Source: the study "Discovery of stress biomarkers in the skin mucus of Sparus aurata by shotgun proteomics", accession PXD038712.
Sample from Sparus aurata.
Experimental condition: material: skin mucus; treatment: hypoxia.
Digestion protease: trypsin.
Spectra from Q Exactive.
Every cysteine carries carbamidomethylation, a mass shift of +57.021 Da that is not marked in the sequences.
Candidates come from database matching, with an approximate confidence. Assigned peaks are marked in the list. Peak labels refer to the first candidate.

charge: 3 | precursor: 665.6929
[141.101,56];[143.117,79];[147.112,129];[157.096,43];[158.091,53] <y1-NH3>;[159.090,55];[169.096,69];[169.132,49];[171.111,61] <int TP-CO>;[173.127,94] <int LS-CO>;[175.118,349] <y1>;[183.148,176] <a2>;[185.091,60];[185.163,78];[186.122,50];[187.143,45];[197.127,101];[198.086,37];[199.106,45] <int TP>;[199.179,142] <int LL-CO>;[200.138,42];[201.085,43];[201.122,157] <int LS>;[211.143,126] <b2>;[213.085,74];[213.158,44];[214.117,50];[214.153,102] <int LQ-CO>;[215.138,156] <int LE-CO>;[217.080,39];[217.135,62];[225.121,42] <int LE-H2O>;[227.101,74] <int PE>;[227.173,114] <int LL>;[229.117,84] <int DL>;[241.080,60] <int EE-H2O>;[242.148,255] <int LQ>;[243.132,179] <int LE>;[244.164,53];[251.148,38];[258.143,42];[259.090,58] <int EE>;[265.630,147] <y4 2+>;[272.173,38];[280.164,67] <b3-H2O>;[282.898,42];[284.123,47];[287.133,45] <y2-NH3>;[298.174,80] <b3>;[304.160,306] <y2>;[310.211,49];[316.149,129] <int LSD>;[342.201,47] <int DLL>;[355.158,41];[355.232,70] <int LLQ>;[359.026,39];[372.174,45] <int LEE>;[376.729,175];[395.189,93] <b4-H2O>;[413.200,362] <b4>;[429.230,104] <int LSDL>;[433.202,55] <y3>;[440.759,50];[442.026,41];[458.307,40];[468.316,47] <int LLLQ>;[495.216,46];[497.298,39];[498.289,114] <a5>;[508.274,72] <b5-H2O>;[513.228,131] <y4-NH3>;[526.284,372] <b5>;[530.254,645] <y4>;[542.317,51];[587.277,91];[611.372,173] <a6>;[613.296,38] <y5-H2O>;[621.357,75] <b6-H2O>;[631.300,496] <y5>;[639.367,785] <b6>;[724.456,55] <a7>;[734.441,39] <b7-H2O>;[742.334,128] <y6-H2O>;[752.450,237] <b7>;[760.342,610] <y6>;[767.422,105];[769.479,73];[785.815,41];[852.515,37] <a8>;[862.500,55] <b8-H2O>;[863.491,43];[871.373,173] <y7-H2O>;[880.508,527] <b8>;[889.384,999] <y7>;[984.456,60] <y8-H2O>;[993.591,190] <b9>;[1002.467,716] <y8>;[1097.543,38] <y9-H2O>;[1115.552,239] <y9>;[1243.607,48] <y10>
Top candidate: PLSDLLLQILEETPEER
Assignment confidence: very high, 99%
Mods: none; Calculated monoisotopic mass: 1994.0572 Da; Precursor mass error: -0.2 ppm; Backbone bonds with an ion: 15 of 16